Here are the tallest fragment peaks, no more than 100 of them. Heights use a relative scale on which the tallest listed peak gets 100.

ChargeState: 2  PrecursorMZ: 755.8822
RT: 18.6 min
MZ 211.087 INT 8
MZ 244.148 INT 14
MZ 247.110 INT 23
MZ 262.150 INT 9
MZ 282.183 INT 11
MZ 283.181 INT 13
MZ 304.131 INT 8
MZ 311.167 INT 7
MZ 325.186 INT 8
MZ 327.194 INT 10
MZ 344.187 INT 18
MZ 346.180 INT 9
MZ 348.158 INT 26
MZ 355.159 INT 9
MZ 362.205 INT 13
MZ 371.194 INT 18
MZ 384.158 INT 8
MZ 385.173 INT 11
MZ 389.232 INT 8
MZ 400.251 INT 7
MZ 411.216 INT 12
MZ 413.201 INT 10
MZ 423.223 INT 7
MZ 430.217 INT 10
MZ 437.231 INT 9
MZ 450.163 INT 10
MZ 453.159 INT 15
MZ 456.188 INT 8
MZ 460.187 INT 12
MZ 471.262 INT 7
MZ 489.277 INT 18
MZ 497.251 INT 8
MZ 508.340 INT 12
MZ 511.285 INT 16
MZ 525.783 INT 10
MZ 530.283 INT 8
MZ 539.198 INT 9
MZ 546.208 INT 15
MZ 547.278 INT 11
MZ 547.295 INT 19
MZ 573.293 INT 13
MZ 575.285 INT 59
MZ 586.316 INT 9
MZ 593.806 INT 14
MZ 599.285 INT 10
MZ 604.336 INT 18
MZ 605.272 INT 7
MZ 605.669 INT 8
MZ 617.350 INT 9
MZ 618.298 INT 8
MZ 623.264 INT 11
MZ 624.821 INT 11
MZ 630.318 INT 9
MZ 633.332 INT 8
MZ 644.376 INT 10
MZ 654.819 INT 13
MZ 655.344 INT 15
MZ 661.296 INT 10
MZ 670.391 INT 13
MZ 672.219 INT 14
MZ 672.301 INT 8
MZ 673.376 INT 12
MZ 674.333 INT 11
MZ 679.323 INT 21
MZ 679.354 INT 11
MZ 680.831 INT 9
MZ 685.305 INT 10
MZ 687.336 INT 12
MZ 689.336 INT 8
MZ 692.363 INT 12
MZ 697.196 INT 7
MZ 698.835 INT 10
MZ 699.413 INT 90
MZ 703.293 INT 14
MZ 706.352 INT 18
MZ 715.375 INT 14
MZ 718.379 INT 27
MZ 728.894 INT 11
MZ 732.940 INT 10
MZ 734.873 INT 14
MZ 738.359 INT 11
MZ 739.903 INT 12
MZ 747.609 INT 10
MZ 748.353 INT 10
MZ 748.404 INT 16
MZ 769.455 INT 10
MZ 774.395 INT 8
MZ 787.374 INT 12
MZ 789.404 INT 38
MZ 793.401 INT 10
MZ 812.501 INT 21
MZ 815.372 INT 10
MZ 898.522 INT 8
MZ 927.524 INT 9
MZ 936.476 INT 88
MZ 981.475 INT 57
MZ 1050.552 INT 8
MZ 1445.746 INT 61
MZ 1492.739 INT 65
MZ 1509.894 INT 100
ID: VM(+15.99)TNIFANLENTK [almost certain, 99%]
Mods: oxidation on M2
Molecular formula: C65H107N17O22S
Theoretical neutral mass: 1509.7497 Da
Intensity explained: 24%
Bonds covered: 8 of 12
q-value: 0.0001
From protein: Histone deacetylase RPD3 (RPD3, P32561)
Location: 372-384
Organism: Saccharomyces cerevisiae
Precursor neutral mass: 1509.750 Da
Order not fixed by the main ion series: N4-I5, L9-E10, N11-K13
Fragment annotation:
m/z 362.205: y3
m/z 604.336: y5
m/z 718.379: y6
m/z 789.404: y7
m/z 936.476: y8
m/z 706.352: y12++
m/z 247.110: b2
m/z 348.158: b3
m/z 575.285: b5
m/z 793.401: b7
m/z 344.187: y3-H2O
m/z 586.316: y5-H2O
m/z 573.293: y10-H2O++
m/z 511.285: b5-CH4SO
m/z 547.295: a5

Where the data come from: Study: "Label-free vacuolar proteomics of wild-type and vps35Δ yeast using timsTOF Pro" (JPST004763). Organism of origin: Saccharomyces cerevisiae. Conditions of this sample: strain: BY4741; material: isolated vacuoles; genotype: vps35 deletion; time: stationary phase. Enzyme: trypsin. These spectra were measured on timsTOF Pro.